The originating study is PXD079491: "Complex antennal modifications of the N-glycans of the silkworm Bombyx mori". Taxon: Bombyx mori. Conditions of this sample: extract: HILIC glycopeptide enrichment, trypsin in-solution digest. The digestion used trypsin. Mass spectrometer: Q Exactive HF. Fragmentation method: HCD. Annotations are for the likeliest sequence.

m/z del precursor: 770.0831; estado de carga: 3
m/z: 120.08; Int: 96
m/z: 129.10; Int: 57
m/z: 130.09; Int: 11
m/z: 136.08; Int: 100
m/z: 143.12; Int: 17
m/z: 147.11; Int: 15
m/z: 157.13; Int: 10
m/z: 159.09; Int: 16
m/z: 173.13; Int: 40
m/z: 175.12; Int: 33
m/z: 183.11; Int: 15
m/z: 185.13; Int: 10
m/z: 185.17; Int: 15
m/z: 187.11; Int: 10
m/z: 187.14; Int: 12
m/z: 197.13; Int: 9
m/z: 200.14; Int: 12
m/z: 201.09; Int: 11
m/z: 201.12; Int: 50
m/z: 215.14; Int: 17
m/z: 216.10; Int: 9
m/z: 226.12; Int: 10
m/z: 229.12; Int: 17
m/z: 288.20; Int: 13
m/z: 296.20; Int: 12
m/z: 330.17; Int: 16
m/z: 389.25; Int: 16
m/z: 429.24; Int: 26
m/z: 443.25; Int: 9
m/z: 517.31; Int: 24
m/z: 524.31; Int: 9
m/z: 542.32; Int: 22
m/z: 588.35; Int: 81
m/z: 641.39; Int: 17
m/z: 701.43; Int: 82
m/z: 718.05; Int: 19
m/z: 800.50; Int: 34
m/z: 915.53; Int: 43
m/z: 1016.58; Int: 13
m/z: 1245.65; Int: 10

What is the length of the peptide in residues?
Number of residues: 21.

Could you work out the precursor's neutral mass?
2307.227 Da. Working: subtract the proton mass 1.00728 from the m/z, then multiply by 3.

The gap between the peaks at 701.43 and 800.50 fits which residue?
The difference is 99.07, which corresponds to valine (V), residue mass 99.07.

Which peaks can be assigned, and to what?
y1 +R at 175.12 | y2 +L at 288.20 | y3 +T at 389.25 | y4 +Q at 517.31 | y5 +A at 588.35 | y6 +I at 701.43 | y7 +V at 800.50 | y8 +D at 915.53 | y9 +T at 1016.58 | y11 +DN at 1245.65 | b2 +VT at 201.12 | b4 +LD at 429.24 | b5 +I at 542.32 | b6 +V at 641.39 | b2-H2O at 183.11 | b3-H2O at 296.20 | b5-H2O at 524.31 | a2 at 173.13 | int. IA-CO at 157.13 | int. IA at 185.13 | int. TL-CO at 187.14 | int. TL-H2O at 197.13 | int. TL at 215.14 | int. NT at 216.10 | int. LD at 229.12 | int. TLD at 330.17 | int. TLDI at 443.25 | imm. Y at 136.08

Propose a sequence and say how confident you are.
  VTLDIVTTGYDNTDVIAQTLR - confident